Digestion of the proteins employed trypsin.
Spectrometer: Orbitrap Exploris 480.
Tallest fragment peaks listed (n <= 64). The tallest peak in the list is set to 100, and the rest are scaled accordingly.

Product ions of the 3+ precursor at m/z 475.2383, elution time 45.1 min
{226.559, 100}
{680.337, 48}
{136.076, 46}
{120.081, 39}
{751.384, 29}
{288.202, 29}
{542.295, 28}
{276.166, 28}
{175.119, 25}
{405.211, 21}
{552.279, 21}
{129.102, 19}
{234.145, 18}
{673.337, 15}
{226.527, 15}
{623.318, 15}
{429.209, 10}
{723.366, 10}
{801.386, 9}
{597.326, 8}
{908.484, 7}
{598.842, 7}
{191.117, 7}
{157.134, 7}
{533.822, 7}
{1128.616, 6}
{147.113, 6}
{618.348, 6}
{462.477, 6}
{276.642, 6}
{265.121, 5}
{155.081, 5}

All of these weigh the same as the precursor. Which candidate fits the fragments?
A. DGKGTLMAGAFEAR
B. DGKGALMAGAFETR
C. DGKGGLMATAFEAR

Final answer: B, DGKGALMAGAFETR. Compare the matched b and y ions: 1 for A, 12 for B and 1 for C.

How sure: 99%
Peaks accounted for:
y6 680.337
imm. F 120.081
y7 751.384
b6 542.295
y2 276.166
y1 175.119
y3 405.211
y4 552.279
b7 673.337
y5 623.318
b5 429.209
b9 801.386
y4++ 276.642